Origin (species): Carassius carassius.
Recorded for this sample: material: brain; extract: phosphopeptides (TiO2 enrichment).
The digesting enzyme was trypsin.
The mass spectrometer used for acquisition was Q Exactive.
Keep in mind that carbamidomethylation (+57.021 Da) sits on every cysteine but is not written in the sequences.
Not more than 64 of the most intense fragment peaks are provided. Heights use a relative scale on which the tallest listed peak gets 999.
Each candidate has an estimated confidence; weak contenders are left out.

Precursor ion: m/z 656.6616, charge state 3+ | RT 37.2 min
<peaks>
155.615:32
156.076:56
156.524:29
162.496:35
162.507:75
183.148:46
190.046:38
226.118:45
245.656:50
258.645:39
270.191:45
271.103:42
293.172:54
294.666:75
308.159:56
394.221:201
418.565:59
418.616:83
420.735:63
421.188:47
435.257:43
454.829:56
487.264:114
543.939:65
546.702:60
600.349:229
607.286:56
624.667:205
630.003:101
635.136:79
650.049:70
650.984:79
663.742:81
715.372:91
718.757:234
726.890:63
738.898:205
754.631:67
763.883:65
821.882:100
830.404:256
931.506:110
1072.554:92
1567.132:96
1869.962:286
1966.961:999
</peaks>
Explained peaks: 487.264 [y4], 600.349 [y5], 715.372 [y6], 830.404 [y7], 738.898 [y13(2+)], 293.172 [b3-H2O], 394.221 [b4-H3PO4], 294.666 [b6-H3PO4(2+)], 650.984 [precursor-NH3(3+)]
Peptide: GPRT[+79.9663]PPPINKDDLPSQR
Match probability: 0.90
Mods: phosphorylation on T4
Monoisotopic mass: 1966.9626 Da
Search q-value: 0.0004
From protein: Zinc finger CCCH domain-containing protein 13-like isoform X1 (LOC113105321, A0A6P6PPA1)
Location: 1152-1168
Precursor neutral mass: 1966.963 Da